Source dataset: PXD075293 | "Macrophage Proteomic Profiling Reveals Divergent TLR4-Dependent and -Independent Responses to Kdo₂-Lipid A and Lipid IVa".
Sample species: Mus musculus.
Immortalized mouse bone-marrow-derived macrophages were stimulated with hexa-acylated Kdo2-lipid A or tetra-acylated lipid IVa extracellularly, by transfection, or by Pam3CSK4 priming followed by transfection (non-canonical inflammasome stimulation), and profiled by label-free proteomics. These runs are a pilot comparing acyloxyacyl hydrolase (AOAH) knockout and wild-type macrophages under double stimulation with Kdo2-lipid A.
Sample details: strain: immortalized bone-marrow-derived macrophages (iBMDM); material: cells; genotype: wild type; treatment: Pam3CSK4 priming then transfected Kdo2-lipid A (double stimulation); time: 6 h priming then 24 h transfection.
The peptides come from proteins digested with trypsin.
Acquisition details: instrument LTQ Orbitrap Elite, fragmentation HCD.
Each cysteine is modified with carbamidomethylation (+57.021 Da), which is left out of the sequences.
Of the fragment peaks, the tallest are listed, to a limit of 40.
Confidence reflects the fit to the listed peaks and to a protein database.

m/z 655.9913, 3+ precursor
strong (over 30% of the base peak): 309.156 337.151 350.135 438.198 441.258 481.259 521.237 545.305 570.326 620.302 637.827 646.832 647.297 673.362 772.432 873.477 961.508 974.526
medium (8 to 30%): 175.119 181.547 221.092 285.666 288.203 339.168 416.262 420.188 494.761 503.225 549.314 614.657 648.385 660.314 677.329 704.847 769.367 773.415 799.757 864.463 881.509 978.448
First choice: no reliable match